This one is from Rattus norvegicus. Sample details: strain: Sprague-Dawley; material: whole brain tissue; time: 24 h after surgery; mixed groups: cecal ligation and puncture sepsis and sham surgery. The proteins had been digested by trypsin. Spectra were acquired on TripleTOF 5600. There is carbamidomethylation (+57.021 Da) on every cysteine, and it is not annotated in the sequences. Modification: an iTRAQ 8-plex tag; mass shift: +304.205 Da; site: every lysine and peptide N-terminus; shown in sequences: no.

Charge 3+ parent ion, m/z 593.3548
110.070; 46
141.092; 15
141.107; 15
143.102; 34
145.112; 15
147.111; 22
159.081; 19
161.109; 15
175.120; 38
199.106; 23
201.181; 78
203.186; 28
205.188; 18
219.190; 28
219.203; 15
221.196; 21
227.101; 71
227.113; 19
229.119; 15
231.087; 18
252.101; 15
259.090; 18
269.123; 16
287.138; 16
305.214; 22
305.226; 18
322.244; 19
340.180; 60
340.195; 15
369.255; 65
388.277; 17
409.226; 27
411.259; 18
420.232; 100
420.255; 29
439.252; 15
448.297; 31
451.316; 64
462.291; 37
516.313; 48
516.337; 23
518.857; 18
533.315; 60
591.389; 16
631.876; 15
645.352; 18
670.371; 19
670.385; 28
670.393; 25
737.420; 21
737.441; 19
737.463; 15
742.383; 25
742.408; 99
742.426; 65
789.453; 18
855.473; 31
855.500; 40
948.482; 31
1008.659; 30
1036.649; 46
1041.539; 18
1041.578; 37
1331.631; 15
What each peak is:
175.120 y1
287.138 y2-17
305.214 tag ion
369.255 b1^2
439.252 int. PELV
462.291 b2^2
516.313 y4
645.352 y5
742.408 y6
855.500 y7
1041.578 y8
Best hit: KWLPELVER (confidence 99%)
Formula: C69[13C]14H136N20[15N]2O20
Calculated monoisotopic mass: 1777.0712 Da
Precursor mass error: -16.1 ppm
Protein's organism: Rattus norvegicus
Measured neutral mass: 1777.043 Da